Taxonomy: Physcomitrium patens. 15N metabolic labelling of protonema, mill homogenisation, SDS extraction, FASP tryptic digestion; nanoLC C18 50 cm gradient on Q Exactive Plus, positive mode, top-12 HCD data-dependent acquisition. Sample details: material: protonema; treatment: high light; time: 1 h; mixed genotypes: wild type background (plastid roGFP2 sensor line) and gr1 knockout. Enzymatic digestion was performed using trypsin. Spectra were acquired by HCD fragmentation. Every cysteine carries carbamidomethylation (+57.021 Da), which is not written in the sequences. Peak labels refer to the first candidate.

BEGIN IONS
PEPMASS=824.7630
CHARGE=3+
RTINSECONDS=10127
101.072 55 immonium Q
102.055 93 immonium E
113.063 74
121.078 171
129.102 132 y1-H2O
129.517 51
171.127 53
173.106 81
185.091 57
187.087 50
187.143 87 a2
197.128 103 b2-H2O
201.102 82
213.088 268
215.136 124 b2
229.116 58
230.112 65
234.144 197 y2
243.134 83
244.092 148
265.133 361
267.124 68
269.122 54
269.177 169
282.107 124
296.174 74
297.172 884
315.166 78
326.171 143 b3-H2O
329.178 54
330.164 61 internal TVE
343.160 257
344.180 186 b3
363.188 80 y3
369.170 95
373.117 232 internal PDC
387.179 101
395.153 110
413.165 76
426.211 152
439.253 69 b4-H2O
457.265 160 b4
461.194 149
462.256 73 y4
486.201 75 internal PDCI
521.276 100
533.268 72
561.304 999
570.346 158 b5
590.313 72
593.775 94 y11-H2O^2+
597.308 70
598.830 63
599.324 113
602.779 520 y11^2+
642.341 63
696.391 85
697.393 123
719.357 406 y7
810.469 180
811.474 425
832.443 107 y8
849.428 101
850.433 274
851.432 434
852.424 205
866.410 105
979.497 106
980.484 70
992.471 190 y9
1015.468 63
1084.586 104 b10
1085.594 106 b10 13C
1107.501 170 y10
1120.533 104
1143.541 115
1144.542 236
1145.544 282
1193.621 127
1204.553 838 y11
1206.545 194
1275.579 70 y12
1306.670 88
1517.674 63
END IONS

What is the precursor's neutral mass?
2471.267 Da; that is (m/z − 1.00728) times 3.

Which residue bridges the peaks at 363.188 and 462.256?
Gap 99.068: valine (V), residue mass 99.068.

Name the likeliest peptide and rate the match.
- LTELLGQTVELAPDCIGAEVESK	90%

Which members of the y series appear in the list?
y2, y3, y4, y7, y8, y9, y10, y11 and y12.

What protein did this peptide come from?
Phosphoglycerate kinase (LOC112281452, A9TC11), residues 158 to 180.

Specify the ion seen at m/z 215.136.
The ion b2 accounts for m/z 215.136: the first 2 residues (LT), charge 1+.